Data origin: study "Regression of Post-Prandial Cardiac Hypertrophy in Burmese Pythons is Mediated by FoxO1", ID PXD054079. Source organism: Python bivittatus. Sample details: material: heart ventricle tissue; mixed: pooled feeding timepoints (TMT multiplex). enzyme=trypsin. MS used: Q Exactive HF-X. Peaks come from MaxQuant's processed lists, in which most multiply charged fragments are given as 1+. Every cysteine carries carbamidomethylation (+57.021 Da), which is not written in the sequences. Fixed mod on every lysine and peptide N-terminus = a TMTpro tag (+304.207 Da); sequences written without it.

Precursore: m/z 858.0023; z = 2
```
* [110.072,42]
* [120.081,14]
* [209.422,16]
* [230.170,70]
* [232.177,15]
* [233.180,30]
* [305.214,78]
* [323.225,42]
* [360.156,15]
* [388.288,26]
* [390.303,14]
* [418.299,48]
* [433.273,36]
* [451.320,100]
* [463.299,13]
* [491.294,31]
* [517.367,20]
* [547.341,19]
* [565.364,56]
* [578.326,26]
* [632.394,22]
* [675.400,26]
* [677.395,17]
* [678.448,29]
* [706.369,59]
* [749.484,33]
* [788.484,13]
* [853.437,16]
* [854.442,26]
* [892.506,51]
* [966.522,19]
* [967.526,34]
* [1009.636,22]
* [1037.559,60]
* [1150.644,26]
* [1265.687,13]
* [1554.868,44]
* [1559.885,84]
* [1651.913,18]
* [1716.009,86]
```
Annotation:
451.320: y1
565.364: y2
678.448: y3
749.484: y4
1009.636: y6
433.273: b1
706.369: b4
853.437: b5
966.522: b6
1037.559: b7
1150.644: b8
120.081: imm F
305.214: intact tag
Best candidate: QSADFLAINK (99%)
Chemical formula: C65[13C]14H129N15[15N]4O22
Precursor error: -0.6 ppm
Backbone bonds with an ion: 7 of 9
Protein: Dedicator of cytokinesis protein 11 (DOCK11, A0A9F5JG83)
Residues: 880-889
Neutral mass: 1713.990 Da